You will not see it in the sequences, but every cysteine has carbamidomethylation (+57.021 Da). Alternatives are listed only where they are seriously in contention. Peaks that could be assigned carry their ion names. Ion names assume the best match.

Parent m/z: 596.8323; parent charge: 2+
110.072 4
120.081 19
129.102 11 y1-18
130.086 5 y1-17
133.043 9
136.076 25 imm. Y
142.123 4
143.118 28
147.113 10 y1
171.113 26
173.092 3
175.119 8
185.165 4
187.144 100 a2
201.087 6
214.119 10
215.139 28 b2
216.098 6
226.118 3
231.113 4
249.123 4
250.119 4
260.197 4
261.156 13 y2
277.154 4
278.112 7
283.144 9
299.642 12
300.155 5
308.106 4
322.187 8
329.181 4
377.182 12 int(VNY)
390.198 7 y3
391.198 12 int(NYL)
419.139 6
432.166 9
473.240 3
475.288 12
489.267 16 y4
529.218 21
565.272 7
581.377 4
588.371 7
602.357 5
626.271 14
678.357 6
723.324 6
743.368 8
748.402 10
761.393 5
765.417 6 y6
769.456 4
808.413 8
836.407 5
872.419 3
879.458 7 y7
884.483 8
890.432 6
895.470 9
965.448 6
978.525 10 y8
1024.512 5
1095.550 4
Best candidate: TIVNYLVENK
Confidence: confident, 99%
Not ruled out: -
Theoretical neutral mass: 1191.6499 Da; Precursor error: +0.1 ppm; Bond coverage: 7 of 9; Residues the ladder does not order: T1-I2, Y5-L6

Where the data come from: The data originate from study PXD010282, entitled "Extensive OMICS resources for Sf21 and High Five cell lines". Organisms in this study: Spodoptera frugiperda and Trichoplusia ni. Recorded for this sample: strain: Sf21; material: cells; extract: tryptic peptides, high pH reversed-phase prefractionated; method: MaxQuant Andromeda peak list, HCD FTMS. Enzymatic digestion was performed using trypsin. These are deconvoluted peaks, so an ion of higher charge, the precursor included, can appear at its 1+ m/z.